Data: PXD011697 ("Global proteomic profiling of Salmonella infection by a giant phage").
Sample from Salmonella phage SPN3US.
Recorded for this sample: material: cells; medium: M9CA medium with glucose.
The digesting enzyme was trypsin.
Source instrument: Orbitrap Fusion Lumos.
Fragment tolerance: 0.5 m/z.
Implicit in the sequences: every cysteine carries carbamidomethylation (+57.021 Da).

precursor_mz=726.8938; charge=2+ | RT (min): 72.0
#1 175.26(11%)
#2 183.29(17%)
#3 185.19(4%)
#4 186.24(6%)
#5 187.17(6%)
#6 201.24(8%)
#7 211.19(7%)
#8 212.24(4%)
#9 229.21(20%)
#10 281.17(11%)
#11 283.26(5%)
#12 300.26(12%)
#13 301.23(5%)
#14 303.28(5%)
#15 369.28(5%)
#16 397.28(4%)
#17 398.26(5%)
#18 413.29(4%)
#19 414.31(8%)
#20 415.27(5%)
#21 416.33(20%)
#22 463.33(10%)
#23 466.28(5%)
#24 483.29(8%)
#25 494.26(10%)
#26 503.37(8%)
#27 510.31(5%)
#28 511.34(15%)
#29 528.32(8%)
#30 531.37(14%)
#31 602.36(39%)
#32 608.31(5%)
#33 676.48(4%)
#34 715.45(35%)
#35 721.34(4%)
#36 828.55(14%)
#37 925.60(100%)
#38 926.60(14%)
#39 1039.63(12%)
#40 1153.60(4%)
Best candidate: LDANNPIIADLQR
Confidence in the match: very high, 99%
Modifications: none
Chemical formula: C62H105N19O21
Error: -0.1 ppm
Explained intensity: 78%
Bonds covered: 11 of 12
Taxon: Salmonella phage
Order taken from the database: L1-D2
Fragment ions:
ion	m/z
y1	175.26
a2	201.24
b2-H2O	211.19
b2	229.21
b3	300.26
y2	303.28
b4-NH3	397.28
y3-H2O	398.26
b4	414.31
y3	416.33
y8++	463.33
b5-H2O	510.31
b5-NH3 or y9-H2O++	511.34
b5	528.32
y4	531.37
y5	602.36
b6-NH3	608.31
y6	715.45
b7-NH3	721.34
y7	828.55
y8	925.60
y8 isotope	926.60
y9	1039.63
y10	1153.60